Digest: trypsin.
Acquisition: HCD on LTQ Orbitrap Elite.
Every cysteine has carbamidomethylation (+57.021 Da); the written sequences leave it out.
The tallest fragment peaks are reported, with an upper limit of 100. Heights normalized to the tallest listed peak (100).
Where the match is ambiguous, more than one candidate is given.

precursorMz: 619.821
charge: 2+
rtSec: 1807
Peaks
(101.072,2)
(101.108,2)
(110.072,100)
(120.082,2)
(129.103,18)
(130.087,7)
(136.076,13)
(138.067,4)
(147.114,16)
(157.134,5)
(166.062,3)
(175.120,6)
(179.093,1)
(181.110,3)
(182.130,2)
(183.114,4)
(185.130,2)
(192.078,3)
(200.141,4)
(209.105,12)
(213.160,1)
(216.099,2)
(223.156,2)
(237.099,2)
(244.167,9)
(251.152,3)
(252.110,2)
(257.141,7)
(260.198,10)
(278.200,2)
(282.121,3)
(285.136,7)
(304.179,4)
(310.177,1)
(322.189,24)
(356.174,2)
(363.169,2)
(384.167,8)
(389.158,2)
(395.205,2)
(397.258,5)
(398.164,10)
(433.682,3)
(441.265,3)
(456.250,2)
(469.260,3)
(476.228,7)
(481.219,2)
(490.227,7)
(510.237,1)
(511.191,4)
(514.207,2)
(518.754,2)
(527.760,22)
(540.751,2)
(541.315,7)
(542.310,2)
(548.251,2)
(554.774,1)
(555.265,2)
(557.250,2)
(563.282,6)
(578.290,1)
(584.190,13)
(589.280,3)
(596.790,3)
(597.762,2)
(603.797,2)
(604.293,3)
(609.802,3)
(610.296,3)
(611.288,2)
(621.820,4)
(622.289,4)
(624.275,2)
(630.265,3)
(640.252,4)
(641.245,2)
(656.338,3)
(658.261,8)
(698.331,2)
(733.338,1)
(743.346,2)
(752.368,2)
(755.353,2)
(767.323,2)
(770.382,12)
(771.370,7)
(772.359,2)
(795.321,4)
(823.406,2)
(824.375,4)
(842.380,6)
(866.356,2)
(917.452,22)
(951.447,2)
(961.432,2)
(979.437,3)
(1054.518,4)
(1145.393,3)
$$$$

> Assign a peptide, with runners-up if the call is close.
IAHFNDGSHIK - confident, 99%

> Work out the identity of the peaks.
imm. H: 110.072
b(3): 322.189
y(8): 917.452
y(9)²⁺: 527.760
y(1)-H2O: 129.103
y(1): 147.114
internal-AH: 209.105
y(7): 770.382
y(2): 260.198
y(1)-NH3: 130.087
internal-HF: 285.136
y(5): 541.315
b(9)²⁺: 490.227
internal-HF-CO: 257.141
y(10)²⁺: 563.282
b(8): 842.380
a(2): 157.134
y(3): 397.258
y(9): 1054.518
b(8)-H2O: 824.375
b(3)-H2O: 304.179
internal-GSH: 282.121
b(9): 979.437
y(6): 656.338
a(4): 441.265
internal-AH-CO: 181.110
b(4): 469.260
internal-HI: 251.152
internal-HI-CO: 223.156
imm. F: 120.082
y(9)-H2O²⁺: 518.754
b(9)-H2O²⁺: 481.219
internal-AHF: 356.174
internal-HFND: 514.207
b(2): 185.130
b(6): 698.331
b(7): 755.353
b(9)-H2O: 961.432
internal-GSHI: 395.205
a(9): 951.447
y(7)-H2O: 752.368
imm. K: 101.108
y(10)-NH3²⁺: 554.774